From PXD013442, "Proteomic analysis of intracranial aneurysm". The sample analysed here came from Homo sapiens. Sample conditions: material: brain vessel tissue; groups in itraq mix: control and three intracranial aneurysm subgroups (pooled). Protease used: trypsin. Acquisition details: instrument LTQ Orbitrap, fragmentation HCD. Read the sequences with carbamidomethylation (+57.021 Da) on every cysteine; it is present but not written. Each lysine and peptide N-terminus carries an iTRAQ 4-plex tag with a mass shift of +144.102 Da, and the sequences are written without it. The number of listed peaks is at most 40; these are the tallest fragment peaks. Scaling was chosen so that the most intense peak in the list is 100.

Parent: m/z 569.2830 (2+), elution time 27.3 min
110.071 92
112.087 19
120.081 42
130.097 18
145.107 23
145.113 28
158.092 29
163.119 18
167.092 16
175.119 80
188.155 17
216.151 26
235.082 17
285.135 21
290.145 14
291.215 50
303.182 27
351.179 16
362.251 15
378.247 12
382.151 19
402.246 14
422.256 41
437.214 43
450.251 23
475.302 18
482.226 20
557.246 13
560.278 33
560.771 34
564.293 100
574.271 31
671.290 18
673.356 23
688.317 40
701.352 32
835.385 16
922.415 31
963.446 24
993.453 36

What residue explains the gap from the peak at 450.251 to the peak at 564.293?
The two peaks differ by 114.042; this matches asparagine (N), residue mass 114.043.

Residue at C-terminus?
Arginine, symbol R.

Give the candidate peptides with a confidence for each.
ASFNHFDR, probability 0.99

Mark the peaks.
y1 175.119, y2 290.145, y3 437.214, y4 574.271, y5 688.317, y6 835.385, y7 922.415, b1 216.151, b2 303.182, b3 450.251, b4 564.293, b5 701.352, b5++ 351.179, b7 963.446, b7++ 482.226, y1-NH3 158.092, y4-NH3 557.246, y5-NH3 671.290, a1 188.155, a3 422.256, a5 673.356, prec-H2O++ 560.278, prec-NH3++ 560.771, internal-HF 285.135, imm H 110.071, imm R-NH3 112.087, imm F 120.081

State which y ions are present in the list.
y1, y2, y3, y4, y5, y6 and y7.

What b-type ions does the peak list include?
b1, b2, b3, b4, b5 and b7.